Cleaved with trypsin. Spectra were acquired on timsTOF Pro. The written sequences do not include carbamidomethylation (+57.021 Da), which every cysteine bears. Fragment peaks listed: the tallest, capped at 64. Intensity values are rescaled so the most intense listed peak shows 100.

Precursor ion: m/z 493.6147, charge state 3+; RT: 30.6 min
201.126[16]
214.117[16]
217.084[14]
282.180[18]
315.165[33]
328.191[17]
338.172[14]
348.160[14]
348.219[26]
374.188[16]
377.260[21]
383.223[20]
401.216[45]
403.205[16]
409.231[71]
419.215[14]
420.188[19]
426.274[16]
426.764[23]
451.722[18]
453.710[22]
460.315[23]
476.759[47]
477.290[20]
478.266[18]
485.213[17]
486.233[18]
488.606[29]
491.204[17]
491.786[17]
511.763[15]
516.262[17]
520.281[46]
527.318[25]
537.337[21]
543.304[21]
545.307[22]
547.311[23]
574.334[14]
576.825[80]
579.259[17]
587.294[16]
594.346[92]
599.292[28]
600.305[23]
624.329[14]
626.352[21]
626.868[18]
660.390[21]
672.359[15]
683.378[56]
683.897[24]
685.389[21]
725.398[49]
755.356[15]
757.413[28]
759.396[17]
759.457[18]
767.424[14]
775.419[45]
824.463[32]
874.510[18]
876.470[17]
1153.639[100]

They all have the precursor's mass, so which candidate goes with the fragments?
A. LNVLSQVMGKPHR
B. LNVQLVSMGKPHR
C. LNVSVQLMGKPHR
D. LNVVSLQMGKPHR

Best fit: A

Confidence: 0.99
Peaks accounted for: y(3) 409.23, y(5) 594.35, y(6) 725.40, y(7) 824.46, y(8)^2 476.76, y(9)^2 520.28, y(10)^2 576.83, y(11)^2 626.35, y(12)^2 683.38, b(5) 527.32, y(9)-NH3^2 511.76, internal-SQV 315.17